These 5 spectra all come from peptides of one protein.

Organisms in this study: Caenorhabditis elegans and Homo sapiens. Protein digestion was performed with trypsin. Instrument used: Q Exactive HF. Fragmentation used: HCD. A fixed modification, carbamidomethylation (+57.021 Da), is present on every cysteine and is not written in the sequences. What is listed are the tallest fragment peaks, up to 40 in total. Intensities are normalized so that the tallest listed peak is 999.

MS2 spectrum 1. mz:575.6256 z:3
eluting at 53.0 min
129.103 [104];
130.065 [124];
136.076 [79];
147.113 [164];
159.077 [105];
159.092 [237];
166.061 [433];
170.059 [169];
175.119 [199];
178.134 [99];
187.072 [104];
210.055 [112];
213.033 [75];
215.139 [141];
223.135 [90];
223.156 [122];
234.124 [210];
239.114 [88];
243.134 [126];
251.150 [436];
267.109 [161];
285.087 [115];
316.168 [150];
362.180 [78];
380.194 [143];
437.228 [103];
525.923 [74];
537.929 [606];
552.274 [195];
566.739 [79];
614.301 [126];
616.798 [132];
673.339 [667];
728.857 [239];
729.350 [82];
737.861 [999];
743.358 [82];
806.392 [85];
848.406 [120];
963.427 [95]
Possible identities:
1. IHELETELEGENRR - firm, 99%
Interpreted peaks:
175.119,y1
223.135,y3^2+
316.168,y5^2+
437.228,y7^2+
552.274,y9^2+
616.798,y10^2+
673.339,y11^2+
737.861,y12^2+
806.392,y13^2+
537.929,y13^3+
251.150,b2
380.194,b3
614.301,y5-NH3
728.857,y12-H2O^2+
729.350,y12-NH3^2+
362.180,b3-H2O
223.156,a2
159.077,internal EG-CO
187.072,internal EG
215.139,internal EL-CO
239.114,internal HE-CO
243.134,internal EL
267.109,internal HE

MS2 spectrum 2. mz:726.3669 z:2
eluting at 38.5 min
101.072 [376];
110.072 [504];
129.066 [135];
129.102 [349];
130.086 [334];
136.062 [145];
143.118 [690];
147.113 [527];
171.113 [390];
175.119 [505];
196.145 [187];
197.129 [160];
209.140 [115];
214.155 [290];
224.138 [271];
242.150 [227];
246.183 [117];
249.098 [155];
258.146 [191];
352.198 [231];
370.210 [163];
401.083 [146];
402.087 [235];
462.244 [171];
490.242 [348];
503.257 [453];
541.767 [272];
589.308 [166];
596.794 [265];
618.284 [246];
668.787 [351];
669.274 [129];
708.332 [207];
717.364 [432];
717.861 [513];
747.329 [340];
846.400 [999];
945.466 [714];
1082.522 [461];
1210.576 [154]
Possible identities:
1. QLQHVVEDAQER - firm, 99%
Interpreted peaks:
175.119,y1
503.257,y4
618.284,y5
747.329,y6
846.400,y7
945.466,y8
1082.522,y9
541.767,y9^2+
1210.576,y10
242.150,b2
370.210,b3
596.794,y10-H2O^2+
224.138,b2-H2O
352.198,b3-H2O
490.242,b4-NH3
589.308,b5-NH3
101.072,a1
214.155,a2
717.364,p-H2O^2+
717.861,p-NH3^2+
110.072,imm. H

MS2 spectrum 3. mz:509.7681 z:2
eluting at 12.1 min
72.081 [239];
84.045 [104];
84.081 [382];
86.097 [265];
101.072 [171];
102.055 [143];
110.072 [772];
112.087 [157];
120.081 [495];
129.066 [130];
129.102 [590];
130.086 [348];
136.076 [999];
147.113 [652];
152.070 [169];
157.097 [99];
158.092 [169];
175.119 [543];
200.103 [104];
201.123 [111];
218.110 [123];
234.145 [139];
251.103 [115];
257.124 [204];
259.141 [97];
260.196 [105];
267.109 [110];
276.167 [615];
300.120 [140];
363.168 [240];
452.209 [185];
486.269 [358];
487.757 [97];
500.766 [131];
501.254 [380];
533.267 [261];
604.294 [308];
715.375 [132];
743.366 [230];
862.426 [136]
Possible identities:
1. RTLDQETR - firm, 99%
Interpreted peaks:
175.119,y1
276.167,y2
533.267,y4
862.426,y7
486.269,b4
743.366,b6
158.092,y1-NH3
259.141,y2-NH3
715.375,a6
500.766,p-H2O^2+
501.254,p-NH3^2+
84.045,imm. E-H2O
86.097,imm. L/I
101.072,imm. Q
102.055,imm. E
112.087,imm. R-NH3

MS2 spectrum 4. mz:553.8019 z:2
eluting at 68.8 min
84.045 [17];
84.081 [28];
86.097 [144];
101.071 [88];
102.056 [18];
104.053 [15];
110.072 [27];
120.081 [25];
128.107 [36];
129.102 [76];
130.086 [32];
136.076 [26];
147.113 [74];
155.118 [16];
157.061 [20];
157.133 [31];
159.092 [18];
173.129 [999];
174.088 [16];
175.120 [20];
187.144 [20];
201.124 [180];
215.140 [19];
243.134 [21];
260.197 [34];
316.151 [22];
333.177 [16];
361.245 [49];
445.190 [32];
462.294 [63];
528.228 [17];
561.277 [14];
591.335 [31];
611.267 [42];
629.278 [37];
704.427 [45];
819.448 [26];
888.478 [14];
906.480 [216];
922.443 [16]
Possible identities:
1. TVSDLETTIK - firm, 99%
Interpreted peaks:
147.113,y1
260.197,y2
361.245,y3
462.294,y4
591.335,y5
704.427,y6
819.448,y7
906.480,y8
201.124,b2
129.102,y1-H2O
130.086,y1-NH3
173.129,a2
187.144,internal TI-CO
215.140,internal TI
243.134,internal LE
316.151,internal SDL
445.190,internal SDLE
84.045,imm. E-H2O
84.081,imm. K-NH3
86.097,imm. L/I
102.056,imm. E

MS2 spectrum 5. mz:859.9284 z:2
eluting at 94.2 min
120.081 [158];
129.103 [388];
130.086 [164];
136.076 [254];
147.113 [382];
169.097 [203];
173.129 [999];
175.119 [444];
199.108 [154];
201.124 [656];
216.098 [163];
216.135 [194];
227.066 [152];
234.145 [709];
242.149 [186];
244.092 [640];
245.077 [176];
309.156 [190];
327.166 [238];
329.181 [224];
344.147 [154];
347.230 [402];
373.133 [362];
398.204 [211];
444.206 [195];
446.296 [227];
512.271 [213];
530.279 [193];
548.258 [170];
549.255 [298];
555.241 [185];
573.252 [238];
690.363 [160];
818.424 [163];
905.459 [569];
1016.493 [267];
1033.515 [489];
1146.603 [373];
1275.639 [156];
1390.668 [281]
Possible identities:
1. SLQDEIQSQDEVISK - firm, 99%
Interpreted peaks:
147.113,y1
234.145,y2
347.230,y3
446.296,y4
690.363,y6
818.424,y7
905.459,y8
1033.515,y9
1146.603,y10
1275.639,y11
1390.668,y12
201.124,b2
329.181,b3
444.206,b4
573.252,b5
129.103,y1-H2O
130.086,y1-NH3
216.135,y2-H2O
1016.493,y9-NH3
555.241,b5-H2O
173.129,a2
216.098,internal QS
227.066,internal DE-H2O
242.149,internal LQ
244.092,internal QD
245.077,internal DE
344.147,internal DEV
373.133,internal QDE

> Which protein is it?
MYOsin heavy chain structural genes (myo-5, Q21000, Caenorhabditis elegans).